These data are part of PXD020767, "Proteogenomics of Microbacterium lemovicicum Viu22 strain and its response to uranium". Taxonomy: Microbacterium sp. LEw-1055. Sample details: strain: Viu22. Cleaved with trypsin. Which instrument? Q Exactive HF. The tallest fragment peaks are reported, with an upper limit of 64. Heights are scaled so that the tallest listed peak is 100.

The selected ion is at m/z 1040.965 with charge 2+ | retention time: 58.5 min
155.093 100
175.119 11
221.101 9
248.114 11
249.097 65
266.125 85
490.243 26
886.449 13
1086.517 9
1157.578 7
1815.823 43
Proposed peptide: HQPTDESEAAEPLADWER
Probability: 90%
Formula: C88H129N25O34; Calculated monoisotopic mass: 2079.9134 Da; Explained intensity: 71%; Backbone bonds with an ion: 6 of 17; Measured neutral mass: 2079.915 Da
Matched peaks:
| m/z | ion |
|---|---|
| 175.119 | y1 |
| 248.114 | b2-H2O |
| 249.097 | b2-NH3 |
| 266.125 | b2 |
| 490.243 | y3 |
| 886.449 | y7 |
| 1086.517 | y9 |
| 1157.578 | y10 |
| 1815.823 | y16 |